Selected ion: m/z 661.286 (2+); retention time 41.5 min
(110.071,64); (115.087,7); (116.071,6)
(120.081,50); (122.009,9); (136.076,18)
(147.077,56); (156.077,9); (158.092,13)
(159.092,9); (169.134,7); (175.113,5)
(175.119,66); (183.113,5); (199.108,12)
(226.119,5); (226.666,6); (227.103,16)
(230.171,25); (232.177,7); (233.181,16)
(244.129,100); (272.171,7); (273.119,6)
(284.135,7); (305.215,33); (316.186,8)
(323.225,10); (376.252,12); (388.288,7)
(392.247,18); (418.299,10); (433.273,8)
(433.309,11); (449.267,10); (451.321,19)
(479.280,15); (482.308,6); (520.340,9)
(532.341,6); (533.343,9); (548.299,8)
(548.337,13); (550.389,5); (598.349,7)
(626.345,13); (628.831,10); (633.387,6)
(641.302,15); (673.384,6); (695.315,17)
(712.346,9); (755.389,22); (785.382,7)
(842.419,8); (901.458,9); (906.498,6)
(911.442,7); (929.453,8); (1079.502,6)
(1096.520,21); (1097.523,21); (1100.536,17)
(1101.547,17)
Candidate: [TMTpro]-SSFESSC[Methylthio]PQ
Match confidence: very strong
Modified residues: a TMTpro tag on the N-terminus and methylthio (MMTS) blocking on C7 | Calculated monoisotopic mass: 1320.5651 Da | Bonds covered: 8 of 8 | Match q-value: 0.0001 | From protein: Cytochrome c oxidase assembly factor 6 homolog (COA6, Q5JTJ3) | Cleavage: one end was not made by the enzyme
Matched peaks: y2 at 244.129, y1 at 147.077, imm F at 120.081, cleaved tag at 305.215, b4 at 755.389, b1 at 392.247, y2-17 at 227.103, b2 at 479.280, b3 at 626.345, a6 at 901.458, b6 at 929.453, b5 at 842.419, b6-18 at 911.442, a3 at 598.349, y2-18 at 226.119

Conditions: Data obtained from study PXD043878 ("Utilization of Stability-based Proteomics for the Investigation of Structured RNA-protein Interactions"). Material from Homo sapiens was analysed. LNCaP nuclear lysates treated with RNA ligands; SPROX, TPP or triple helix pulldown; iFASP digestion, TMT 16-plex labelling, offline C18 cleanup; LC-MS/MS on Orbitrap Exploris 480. The sample: strain: LNCaP; material: nuclear lysate. Digestion was done with trypsin. Data were collected with HCD fragmentation on Orbitrap Exploris 480.